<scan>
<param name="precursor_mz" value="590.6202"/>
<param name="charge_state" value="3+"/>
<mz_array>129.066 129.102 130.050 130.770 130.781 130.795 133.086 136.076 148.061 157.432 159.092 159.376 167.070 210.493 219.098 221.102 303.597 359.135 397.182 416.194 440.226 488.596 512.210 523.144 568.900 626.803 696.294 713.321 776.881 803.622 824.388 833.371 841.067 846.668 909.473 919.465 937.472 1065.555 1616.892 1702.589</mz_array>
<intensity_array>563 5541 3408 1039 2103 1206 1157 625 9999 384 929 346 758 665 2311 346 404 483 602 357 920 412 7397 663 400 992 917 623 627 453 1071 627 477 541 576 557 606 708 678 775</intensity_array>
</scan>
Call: [Gln->pyro-Glu]-QERDPSKIKWGDAGAE
ID confidence: 0.99
Mods: cyclisation to pyroglutamate on the N-terminus; Chemical formula: C76H116N22O27; Precursor error: +0.4 ppm; Explained intensity: 58%; Bonds covered: 8 of 15; Protein match: Glyceraldehyde-3-phosphate dehydrogenase (GAPDH, P04406); Species: Homo sapiens; Measured neutral mass: 1768.839 Da; Residues the ladder does not order: Q1-R3, P5-S6, W10-G14
Matched peaks:
148.061  y1
219.098  y2
833.371  y8
397.182  b3
512.210  b4
696.294  b6
824.388  b7
937.472  b8
1065.555  b9
130.050  y1-H2O
919.465  b8-H2O
909.473  a8
129.066  internal AG
359.135  internal WGD
159.092  Imm-W

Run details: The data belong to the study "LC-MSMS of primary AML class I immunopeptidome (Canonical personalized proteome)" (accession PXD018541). Sample source (organism): Homo sapiens. Conditions of this sample: material: leukemic blasts; clinical group: acute myeloid leukemia; extract: MHC class I peptides. Digestion protocol: none (no protease). Instrument used: Q Exactive HF.